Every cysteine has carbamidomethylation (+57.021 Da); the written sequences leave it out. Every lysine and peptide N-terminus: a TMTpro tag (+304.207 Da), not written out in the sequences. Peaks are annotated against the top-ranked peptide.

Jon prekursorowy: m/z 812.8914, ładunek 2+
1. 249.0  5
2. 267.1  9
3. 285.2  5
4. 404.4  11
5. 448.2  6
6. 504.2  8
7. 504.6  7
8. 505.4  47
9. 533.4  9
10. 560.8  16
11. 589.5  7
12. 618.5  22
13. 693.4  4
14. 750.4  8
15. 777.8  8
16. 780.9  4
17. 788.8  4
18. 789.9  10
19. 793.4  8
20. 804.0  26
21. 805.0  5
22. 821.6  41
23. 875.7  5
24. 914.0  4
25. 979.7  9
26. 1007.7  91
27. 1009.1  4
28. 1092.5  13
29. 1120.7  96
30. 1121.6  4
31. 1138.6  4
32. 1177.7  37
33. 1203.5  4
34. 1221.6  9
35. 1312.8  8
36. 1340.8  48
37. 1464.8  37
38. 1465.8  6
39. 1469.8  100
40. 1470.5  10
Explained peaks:
285.2: y(2)
448.2: y(3)
618.5: y(5)
875.7: y(7)
1092.5: y(9)
1221.6: y(10)
404.4: b(1)
533.4: b(2)
693.4: b(3)
750.4: b(4)
821.6: b(5)
1007.7: b(6)
1120.7: b(7)
1177.7: b(8)
1340.8: b(9)
1469.8: b(10)
267.1: y(2)-18
1203.5: y(10)-18
979.7: a(6)
1312.8: a(9)
505.4: a(2) or y(4)
804.0: parent-18^2
1121.6: b(7) M+1
ID: VECGAWIGYEH
Confidence: 99%
PTMs: only the fixed ones | Calculated mass: 1623.7676 Da | Precursor error: +0.4 ppm | Bond coverage: 10 of 10 | Measured neutral mass: 1623.768 Da | Stretches of unproven order: none

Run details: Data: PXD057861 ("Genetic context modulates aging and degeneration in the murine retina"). The sample material stems from Mus musculus. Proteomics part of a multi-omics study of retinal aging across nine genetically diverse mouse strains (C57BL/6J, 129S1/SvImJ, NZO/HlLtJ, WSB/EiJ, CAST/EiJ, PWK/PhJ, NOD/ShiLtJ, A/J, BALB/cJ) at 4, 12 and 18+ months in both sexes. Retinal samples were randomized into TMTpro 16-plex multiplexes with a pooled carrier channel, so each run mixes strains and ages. Enzyme: trypsin. Instrument: Orbitrap Eclipse (fragmentation by CID). Fragment m/z values are accurate only to about 0.5.